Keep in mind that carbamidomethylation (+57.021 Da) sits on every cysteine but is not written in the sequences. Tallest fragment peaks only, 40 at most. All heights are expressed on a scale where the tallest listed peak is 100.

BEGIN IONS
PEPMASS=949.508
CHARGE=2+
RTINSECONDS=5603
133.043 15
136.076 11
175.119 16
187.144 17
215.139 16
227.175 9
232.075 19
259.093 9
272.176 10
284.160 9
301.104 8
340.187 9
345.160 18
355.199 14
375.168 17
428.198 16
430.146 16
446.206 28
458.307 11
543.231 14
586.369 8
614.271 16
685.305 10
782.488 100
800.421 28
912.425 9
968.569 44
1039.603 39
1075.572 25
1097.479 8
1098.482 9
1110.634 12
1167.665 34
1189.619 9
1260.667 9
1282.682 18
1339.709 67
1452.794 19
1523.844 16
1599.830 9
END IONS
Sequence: TICALGDGAAWPVQGLIR
Posterior probability: 99%
Mods: only the fixed ones; Elemental formula: C84H136N24O24S; Monoisotopic mass: 1896.9880 Da; Source protein: NADH dehydrogenase [ubiquinone] flavoprotein 1, mitochondrial (Ndufv1, Q91YT0); Protein positions: 423-440; Observed mass: 1897.001 Da; Residues whose order the peaks leave open: T1-I2, P12-V13, G15-I17
Peak assignments:
m/z 782.488: y7
m/z 1339.709: y13
m/z 968.569: y8
m/z 1039.603: y9
m/z 1167.665: y11
m/z 446.206: b4
m/z 1452.794: y14
m/z 232.075: CA internal
m/z 1282.682: y12
m/z 345.160: ICA internal
m/z 187.144: a2
m/z 375.168: b3
m/z 175.119: y1
m/z 428.198: b4-H2O
m/z 215.139: b2
m/z 1523.844: y15
m/z 133.043: C(cam) immonium
m/z 1110.634: y10
m/z 458.307: y4
m/z 227.175: LI internal
m/z 912.425: b10-H2O
m/z 586.369: y5

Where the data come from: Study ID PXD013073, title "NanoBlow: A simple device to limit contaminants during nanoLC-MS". The specimen is from Mus musculus. The sample was digested using trypsin. The instrument in this experiment was Q Exactive; ions were fragmented by HCD.